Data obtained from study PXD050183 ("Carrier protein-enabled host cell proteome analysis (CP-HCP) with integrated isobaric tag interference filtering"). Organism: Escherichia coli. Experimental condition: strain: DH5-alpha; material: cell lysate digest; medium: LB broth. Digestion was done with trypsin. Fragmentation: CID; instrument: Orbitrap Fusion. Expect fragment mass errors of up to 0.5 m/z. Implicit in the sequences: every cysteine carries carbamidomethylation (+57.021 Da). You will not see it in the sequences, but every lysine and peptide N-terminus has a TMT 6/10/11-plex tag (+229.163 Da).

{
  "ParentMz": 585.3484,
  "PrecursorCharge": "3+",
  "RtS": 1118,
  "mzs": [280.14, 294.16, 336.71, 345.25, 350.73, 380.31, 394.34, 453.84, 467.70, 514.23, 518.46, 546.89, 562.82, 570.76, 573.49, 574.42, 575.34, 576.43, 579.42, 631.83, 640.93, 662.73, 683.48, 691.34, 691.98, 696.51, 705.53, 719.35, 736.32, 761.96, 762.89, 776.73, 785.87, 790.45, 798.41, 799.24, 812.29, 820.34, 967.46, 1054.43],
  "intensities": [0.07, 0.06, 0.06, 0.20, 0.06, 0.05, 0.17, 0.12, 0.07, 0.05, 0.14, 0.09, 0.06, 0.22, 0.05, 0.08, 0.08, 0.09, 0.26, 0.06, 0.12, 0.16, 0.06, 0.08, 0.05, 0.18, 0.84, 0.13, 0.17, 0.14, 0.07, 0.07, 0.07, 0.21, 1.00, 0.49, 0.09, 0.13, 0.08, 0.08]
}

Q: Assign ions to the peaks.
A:
ion	m/z
y3 +IGR	345.25
y5 +TE	575.34
y7 +GS	719.35
y8 +T	820.34
y9 +F	967.46
y10 +S	1054.43
b1(2+) +K	294.16
b2(2+) +L	350.73
b3(2+) +S	394.34
b4(2+) +F	467.70
b5(2+) +T	518.46
b6(2+) +G	546.89
b8(2+) +ST	640.93
b9(2+) +E	705.53
b10(2+) +I	761.96
b11(2+) +G	790.45
b2-NH3	683.48
b8-H2O(2+)	631.83
b9-H2O(2+)	696.51
parent-H2O(3+)	579.42

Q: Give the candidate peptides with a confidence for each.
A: KLSFTGSTEIGR
ID confidence: secure
Not ruled out: n/a

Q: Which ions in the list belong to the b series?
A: b1, b2, b3, b4, b5, b6, b8, b9, b10 and b11.

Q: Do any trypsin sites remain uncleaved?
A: The chain stayed uncut after K1, which makes 1.

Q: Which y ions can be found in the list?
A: y3, y5, y7, y8, y9 and y10.